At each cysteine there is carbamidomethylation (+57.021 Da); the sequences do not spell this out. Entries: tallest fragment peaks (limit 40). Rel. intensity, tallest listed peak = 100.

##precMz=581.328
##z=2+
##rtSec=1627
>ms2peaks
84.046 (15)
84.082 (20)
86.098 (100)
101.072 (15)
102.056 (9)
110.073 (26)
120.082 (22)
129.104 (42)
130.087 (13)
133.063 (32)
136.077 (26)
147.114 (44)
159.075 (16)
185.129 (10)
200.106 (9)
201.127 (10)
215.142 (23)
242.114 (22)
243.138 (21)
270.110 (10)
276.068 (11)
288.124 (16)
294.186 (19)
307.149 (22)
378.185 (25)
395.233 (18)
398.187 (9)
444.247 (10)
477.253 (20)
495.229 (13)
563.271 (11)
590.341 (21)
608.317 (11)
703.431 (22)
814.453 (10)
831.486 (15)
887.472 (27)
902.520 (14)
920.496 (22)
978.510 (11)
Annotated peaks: 86.098 imm(L/I), 147.114 y1, 129.104 y1-18, 378.185 y3, 703.431 y6, 242.114 b3-18, 307.149 y2, 590.341 y5, 477.253 y4, 84.082 imm(K-17), 159.075 b2, 84.046 imm(Q-17), 101.072 imm(Q), 831.486 y7, 902.520 y8, 130.087 y1-17, 814.453 y7-17, 200.106 internal-AQ
Match: ASTAQLLVACK [99%]
Molecular formula: C49H88N14O16S; Theoretical neutral mass: 1160.6223 Da; Precursor neutral mass: 1160.641 Da; Specificity: one end was not made by the enzyme

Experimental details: The analysed material came from Homo sapiens. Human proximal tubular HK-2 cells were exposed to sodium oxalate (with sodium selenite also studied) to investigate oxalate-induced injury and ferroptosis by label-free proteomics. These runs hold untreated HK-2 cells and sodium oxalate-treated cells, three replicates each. Sample conditions: strain: HK-2; material: cells; treatment: sodium oxalate. Protein digestion was performed with trypsin. Fragmentation by HCD; spectra measured on Q Exactive.